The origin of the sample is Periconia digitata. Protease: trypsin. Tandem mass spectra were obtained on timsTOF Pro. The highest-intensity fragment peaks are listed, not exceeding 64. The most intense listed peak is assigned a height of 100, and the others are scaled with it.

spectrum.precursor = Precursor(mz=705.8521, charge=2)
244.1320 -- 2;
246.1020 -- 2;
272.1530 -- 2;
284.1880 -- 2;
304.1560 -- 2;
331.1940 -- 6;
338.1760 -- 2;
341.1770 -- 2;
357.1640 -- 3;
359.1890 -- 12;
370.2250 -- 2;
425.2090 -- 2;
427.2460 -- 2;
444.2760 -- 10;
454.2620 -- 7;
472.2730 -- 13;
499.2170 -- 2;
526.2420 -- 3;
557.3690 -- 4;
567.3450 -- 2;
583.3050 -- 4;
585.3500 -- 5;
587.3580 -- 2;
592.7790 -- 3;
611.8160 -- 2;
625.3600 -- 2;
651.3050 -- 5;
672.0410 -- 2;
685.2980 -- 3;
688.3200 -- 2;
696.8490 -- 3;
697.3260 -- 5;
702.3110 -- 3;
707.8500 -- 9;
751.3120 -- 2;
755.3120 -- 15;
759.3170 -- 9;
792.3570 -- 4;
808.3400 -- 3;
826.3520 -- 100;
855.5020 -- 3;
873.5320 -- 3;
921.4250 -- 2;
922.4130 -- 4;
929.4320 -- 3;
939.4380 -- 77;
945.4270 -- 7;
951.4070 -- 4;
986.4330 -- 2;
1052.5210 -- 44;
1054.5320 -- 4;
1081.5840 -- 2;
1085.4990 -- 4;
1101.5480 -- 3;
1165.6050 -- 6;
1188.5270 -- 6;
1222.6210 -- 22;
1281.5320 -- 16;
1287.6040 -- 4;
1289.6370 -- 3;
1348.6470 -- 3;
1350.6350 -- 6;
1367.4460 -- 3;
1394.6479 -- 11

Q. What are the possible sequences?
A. STGLLIANDTDYK
Est. probability: 99%

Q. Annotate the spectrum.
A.
b3 246.1020
a4 331.1940
b4-18 341.1770
b4 359.1890
a5 444.2760
b5-18 454.2620
b5 472.2730
y4 526.2420
b6-18 567.3450
y10^2+ 583.3050
b6 585.3500
y11^2+ 611.8160
prec-18^2+ 696.8490
y6 755.3120
y7-18 808.3400
y7 826.3520
y8-18 921.4250
y8-17 922.4130
y8 939.4380
y9 1052.5210
b11 1101.5480
y10 1165.6050
y11 1222.6210

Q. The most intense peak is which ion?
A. That's y7 at m/z 826.3520, in other words the last 7 residues (ANDTDYK), charge 1+.

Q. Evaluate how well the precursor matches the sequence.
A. Calculated m/z 705.8592 implies an error of -10.0 ppm.

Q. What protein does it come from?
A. SAM-dependent MTase RsmB/NOP-type domain-containing protein (PDIGIT_LOCUS3881, A0A9W4U7G8), residues 230 to 242.